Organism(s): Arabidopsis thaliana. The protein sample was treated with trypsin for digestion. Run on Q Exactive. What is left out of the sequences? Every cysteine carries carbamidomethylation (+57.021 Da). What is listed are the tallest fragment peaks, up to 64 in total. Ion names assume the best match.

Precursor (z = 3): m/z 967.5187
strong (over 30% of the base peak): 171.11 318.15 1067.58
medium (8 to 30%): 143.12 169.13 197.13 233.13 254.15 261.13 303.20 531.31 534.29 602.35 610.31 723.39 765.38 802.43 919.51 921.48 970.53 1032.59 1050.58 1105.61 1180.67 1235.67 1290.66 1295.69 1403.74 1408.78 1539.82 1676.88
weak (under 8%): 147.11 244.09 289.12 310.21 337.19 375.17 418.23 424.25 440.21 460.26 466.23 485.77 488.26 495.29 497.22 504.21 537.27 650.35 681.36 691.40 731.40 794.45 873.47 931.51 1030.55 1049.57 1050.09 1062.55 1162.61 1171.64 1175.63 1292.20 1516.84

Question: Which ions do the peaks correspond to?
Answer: 1067.58 -> y11, 318.15 -> b3, 171.11 -> b2, 534.29 -> y11^2, 970.53 -> y10, 143.12 -> a2, 233.13 -> int. IM(ox)-CO, 303.20 -> y3, 1180.67 -> y12, 261.13 -> int. IM(ox), 1235.67 -> y24^2, 1050.58 -> y20^2+i, 1408.78 -> y14, 1295.69 -> y13, 1539.82 -> y15, 1676.88 -> y16, 602.35 -> y6, 1290.66 -> b25-H2O^2, 169.13 -> int. PV-CO, 1105.61 -> y21-NH3^2, 254.15 -> b3-CH4SO, 197.13 -> int. PV, 802.43 -> y8, 1049.57 -> y11-H2O, 466.23 -> int. PPAAE, 418.23 -> y4, 1292.20 -> y25^2, 1050.09 -> y20^2, 495.29 -> b6-CH4SO, 537.27 -> int. PPAAEA, 147.11 -> y1, 310.21 -> int. PVI, 497.22 -> int. HMLD, 440.21 -> int. DQPV, 244.09 -> int. DQ, 485.77 -> y10^2, 691.40 -> int. PVILHM, 873.47 -> y9, 731.40 -> y7, 460.26 -> a5, 1171.64 -> y22^2, 488.26 -> b5, 337.19 -> int. PPAA

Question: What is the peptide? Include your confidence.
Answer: GIM(ox)LGADQPVILHMLDIPPAAEALN(deam)GVK
ID confidence: very high, 99%

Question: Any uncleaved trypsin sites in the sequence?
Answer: No missed cleavages.

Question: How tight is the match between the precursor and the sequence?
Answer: The theoretical value, m/z 967.5135, yields a relative error of +5.4 ppm.